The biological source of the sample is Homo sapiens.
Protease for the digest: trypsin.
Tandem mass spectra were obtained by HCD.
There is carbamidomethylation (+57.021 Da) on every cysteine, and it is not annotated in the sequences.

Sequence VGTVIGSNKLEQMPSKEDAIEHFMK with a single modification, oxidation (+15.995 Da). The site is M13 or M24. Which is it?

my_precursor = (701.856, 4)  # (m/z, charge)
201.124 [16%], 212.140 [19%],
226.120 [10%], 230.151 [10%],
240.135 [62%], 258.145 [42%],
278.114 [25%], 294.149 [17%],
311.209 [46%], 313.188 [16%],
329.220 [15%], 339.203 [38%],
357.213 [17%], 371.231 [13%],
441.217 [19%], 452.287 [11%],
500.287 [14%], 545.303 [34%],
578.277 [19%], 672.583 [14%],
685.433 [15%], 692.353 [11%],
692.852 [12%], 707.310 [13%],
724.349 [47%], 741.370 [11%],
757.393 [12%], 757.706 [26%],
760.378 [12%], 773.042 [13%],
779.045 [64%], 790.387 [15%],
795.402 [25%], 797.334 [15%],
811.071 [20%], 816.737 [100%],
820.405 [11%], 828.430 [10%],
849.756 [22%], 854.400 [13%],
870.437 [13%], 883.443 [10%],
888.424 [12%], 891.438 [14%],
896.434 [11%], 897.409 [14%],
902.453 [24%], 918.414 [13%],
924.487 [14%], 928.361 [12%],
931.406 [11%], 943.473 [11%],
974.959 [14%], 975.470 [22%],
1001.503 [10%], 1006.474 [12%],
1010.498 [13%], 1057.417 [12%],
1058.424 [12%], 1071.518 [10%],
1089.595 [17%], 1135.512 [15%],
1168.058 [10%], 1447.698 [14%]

There is a fit between y3 at 441.217, y4 at 578.277 and y12 2+ at 724.349 and M24, and none between y3 at 441.217, y4 at 578.277 and y12 2+ at 724.349 and M13. The modification sits at M24, so the peptide is VGTVIGSNKLEQMPSKEDAIEHFM[Oxidation]K.

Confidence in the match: secure
Annotation: 294.149 y2 | 441.217 y3 | 578.277 y4 | 707.310 y5 | 820.405 y6 | 891.438 y7 | 1006.474 y8 | 1135.512 y9 | 1447.698 y12 | 724.349 y12 2+ | 918.414 y15 2+ | 974.959 y16 2+ | 1168.058 y20 2+ | 779.045 y20 3+ | 816.737 y21 3+ | 849.756 y22 3+ | 883.443 y23 3+ | 902.453 y24 3+ | 258.145 b3 | 357.213 b4 | 1071.518 y9-CH4SO | 692.353 y12-CH4SO 2+ | 240.135 b3-H2O | 339.203 b4-H2O | 452.287 b5-H2O | 230.151 a3 | 329.220 a4 | 201.124 internal TV | 313.188 internal PSK | 371.231 internal KLE | 692.852 y12-CH4SO 2+ 13C